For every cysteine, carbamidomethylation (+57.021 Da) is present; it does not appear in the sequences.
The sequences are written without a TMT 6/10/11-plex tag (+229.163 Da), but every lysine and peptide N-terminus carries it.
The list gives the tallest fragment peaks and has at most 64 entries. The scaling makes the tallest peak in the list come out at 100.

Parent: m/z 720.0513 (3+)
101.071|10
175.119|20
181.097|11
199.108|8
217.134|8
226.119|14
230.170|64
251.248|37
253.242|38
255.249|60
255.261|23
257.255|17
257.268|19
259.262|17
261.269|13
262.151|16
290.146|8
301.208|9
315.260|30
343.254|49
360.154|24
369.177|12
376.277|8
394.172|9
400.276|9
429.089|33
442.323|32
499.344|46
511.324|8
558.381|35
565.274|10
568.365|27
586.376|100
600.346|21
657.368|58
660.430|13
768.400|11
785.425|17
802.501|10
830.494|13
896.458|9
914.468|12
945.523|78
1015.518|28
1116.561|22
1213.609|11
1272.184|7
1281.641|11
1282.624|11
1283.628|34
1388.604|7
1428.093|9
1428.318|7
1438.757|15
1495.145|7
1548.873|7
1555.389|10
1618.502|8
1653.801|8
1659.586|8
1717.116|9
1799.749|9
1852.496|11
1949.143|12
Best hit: IVGSPFDPTTEQGPQISR (very strong, 99%)
Formula: C92[13C]4H153N24[15N]O31 | Share of listed intensity explained: 59% | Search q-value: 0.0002 | Taxon: Cyprinodon variegatus | Neutral mass: 2157.132 Da
Peak annotations: {"101.071": "imm(Q)", "175.119": "y1", "181.097": "internal-PT-H2O", "199.108": "internal-PT", "226.119": "internal-PQ", "230.170": "tag ion", "262.151": "y2", "315.260": "a1", "343.254": "b1", "360.154": "internal-PFD", "442.323": "b2", "499.344": "b3", "558.381": "a4", "568.365": "b4-H2O", "586.376": "b4", "600.346": "y5", "657.368": "y6", "768.400": "y7-NH3", "785.425": "y7", "802.501": "a6", "830.494": "b6", "896.458": "y8-H2O", "914.468": "y8", "945.523": "b7", "1015.518": "y9", "1116.561": "y10", "1213.609": "y11"}

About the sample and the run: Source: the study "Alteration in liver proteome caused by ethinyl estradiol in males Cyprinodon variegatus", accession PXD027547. The sample derives from Cyprinodon variegatus. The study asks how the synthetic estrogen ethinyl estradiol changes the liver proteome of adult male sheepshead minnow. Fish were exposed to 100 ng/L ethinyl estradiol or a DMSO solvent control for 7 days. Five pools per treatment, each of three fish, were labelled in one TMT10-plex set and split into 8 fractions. Recorded for this sample: run type: fraction series; material: liver; sex: male; TMT mix: 5 ethinyl estradiol 100 ng/L pools and 5 solvent control (DMSO) pools; time: 7 days exposure. Protease for the digest: trypsin. Instrument: LTQ Orbitrap Elite.